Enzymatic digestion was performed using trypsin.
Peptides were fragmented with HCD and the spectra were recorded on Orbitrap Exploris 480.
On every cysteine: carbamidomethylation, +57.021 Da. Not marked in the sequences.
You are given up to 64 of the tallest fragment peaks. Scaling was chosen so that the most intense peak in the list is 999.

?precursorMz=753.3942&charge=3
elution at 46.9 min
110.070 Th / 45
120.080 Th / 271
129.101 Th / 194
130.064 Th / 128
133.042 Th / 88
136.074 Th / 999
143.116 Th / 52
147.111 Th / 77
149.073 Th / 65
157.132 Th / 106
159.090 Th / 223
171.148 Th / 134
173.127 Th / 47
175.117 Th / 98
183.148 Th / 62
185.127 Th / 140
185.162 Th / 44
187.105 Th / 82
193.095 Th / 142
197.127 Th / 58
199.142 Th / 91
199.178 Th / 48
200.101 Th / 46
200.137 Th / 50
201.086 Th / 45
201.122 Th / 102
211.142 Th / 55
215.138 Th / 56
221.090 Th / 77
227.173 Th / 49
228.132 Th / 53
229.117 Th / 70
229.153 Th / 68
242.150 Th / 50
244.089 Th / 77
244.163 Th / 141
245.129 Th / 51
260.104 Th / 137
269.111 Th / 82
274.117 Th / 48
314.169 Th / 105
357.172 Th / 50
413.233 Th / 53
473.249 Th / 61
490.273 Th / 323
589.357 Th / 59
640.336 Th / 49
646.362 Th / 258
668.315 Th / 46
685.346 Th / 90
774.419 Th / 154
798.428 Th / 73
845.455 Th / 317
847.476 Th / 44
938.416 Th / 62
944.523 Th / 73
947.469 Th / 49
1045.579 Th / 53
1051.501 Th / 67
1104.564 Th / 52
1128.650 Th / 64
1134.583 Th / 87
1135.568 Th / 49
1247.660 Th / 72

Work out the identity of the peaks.
y1 +R (175.117); y4 +PFA (490.273); y6 +GV (646.362); y7 +Q (774.419); y8 +A (845.455); y9 +V (944.523); b2 +LA (185.127); b3 +E (314.169); b4 +V (413.233); b7 +SNA (685.346); b8 +I (798.428); y4-NH3 (473.249); b7-NH3 (668.315); a2 (157.132); int IDQ (357.172); immonium F (120.080); immonium C(cam) (133.042)

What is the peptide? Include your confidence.
LAEVSNAIIDQCVAQGVPFAR
ID confidence: high, 99%
Not ruled out: n/a

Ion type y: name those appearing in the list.
y1, y4, y6, y7, y8 and y9.

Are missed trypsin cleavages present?
Count: 0.